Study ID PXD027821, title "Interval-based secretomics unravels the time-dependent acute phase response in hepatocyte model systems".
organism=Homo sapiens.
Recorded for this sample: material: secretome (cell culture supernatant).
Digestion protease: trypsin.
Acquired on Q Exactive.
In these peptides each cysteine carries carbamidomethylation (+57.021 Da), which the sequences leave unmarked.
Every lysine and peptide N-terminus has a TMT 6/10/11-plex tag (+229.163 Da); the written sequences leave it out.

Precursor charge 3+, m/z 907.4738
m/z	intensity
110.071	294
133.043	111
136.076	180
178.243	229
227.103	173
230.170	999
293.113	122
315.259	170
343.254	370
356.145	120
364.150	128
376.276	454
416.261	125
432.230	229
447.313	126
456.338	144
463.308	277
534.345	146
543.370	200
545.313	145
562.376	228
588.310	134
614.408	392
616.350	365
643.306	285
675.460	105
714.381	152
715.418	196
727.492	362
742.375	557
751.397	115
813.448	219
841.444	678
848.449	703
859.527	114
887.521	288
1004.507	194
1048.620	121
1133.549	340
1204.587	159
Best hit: HEM(+15.99)VVYEAASAIVNLPGCSAK - very high
Chemical formula: C113[13C]8H196N28[15N]2O36S2
Share of listed intensity explained: 57%
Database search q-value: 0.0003
From protein: Coatomer subunit gamma-1 (COPG1, Q9Y678)
Protein's organism: Homo sapiens
Residues whose order the peaks leave open: H1-M3, A9-L15, G17-C18
Assigned peaks: H immonium at 110.071 | C(cam) immonium at 133.043 | Y immonium at 136.076 | tag ion at 230.170 | YE internal at 293.113 | YEA internal at 364.150 | y1 at 376.276 | y2 at 447.313 | y3 at 534.345 | b3 at 643.306 | a4 at 714.381 | b4 at 742.375 | y5 at 751.397 | a5 at 813.448 | b5 at 841.444 | y6 at 848.449 | b6 at 1004.507 | b7 at 1133.549 | b8 at 1204.587